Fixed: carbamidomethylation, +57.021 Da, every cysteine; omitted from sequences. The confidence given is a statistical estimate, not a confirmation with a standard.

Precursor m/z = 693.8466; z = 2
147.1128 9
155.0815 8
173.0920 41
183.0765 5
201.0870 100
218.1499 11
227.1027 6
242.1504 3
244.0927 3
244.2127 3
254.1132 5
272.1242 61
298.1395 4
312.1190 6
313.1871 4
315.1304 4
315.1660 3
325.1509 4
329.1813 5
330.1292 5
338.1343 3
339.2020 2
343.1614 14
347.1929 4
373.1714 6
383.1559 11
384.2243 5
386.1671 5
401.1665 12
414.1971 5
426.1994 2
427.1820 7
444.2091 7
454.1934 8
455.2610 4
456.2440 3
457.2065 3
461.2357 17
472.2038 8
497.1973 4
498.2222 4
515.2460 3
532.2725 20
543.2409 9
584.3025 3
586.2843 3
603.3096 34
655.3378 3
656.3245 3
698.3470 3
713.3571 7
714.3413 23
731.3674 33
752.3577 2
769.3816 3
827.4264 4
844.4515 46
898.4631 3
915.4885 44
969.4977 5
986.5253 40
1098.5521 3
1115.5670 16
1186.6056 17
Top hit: AEAEAALQAANEAK (prob. 99%)
Elemental formula: C57H95N17O23; Mass error: -0.0 ppm; Bonds covered: 12 of 13; Protein: Calcium-regulated actin-bundling protein C-terminal domain-containing protein (EHI_004550, C4LYR5)
Ion assignments:
147.1128 y(1)
173.0920 a(2)
183.0765 b(2)-H2O
201.0870 b(2)
218.1499 y(2)
242.1504 internal LQ
244.0927 internal NE
254.1132 b(3)-H2O
272.1242 b(3)
312.1190 internal EAE-H2O
313.1871 internal ALQ
315.1304 internal ANE
329.1813 y(3)-H2O
330.1292 internal EAE
343.1614 internal AEAA
347.1929 y(3)
373.1714 a(4)
383.1559 b(4)-H2O
384.2243 internal AALQ
386.1671 internal AANE
401.1665 b(4)
444.2091 y(4)-NH3
454.1934 b(5)-H2O
461.2357 y(4)
472.2038 b(5)
515.2460 y(5)-NH3
532.2725 y(5)
543.2409 b(6)
586.2843 y(6)-NH3
603.3096 y(6)
656.3245 b(7)
713.3571 y(7)-H2O
714.3413 y(7)-NH3
731.3674 y(7)
827.4264 y(8)-NH3
844.4515 y(8)
898.4631 y(9)-NH3
915.4885 y(9)
969.4977 y(10)-NH3
986.5253 y(10)
1098.5521 y(11)-NH3
1115.5670 y(11)
1186.6056 y(12)

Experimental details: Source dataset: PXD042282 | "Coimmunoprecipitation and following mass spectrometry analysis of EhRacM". The analysed material came from Entamoeba histolytica HM-1:IMSS. Sample details: strain: HM-1:IMSS; material: trophozoites; genotype: HA-EhRacM overexpression; treatment: DSP crosslinking; medium: BIS medium; extract: anti-HA co-immunoprecipitation eluate. Digestion: trypsin. MS instrument: Orbitrap Fusion Lumos.